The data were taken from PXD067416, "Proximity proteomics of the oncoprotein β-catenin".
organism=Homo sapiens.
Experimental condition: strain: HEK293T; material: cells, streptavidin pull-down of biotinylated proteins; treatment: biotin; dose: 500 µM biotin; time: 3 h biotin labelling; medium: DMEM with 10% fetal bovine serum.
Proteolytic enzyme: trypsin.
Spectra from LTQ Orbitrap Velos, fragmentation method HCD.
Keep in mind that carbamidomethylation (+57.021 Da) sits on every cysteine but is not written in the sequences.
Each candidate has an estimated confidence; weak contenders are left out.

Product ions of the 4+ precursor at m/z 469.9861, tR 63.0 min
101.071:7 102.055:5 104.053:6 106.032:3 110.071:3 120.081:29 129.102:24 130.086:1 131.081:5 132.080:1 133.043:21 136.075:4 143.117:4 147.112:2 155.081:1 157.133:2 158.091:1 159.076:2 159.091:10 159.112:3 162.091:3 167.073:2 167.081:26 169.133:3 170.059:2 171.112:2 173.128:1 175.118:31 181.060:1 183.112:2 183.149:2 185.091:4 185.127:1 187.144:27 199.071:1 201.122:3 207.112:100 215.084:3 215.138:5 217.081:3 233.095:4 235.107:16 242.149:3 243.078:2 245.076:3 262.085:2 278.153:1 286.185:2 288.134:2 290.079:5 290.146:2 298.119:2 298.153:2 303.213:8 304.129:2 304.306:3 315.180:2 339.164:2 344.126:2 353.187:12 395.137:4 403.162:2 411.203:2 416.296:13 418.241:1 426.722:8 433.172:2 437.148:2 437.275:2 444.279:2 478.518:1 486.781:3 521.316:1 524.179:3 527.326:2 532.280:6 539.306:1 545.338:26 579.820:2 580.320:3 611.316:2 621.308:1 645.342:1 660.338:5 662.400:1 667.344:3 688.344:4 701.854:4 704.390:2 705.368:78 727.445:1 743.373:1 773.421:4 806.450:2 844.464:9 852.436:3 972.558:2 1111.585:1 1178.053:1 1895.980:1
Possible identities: {"EMTLDEWKAIQNKDR": "99%"}
Modifications: none; Calculated monoisotopic mass: 1875.9149 Da; Matched intensity: 16%; Cleavages seen: 10 of 14; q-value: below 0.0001; Protein: SERPINE1 mRNA-binding protein 1 (SERBP1, Q8NC51); Protein positions: 287-301; Measured neutral mass: 1875.915 Da
Peak labels:
y1	175.118
y2	290.146
y3	418.241
y4	532.280
y5	660.338
y6	773.421
y7	844.464
y8	972.558
y8^2+	486.781
y9^2+	579.820
y11^2+	701.854
y1-NH3	158.091
b2-H2O	243.078
b3-H2O	344.126
a1	102.055
a2	233.095
imm(Q)	101.071
imm(M)	104.053
imm(W)	159.091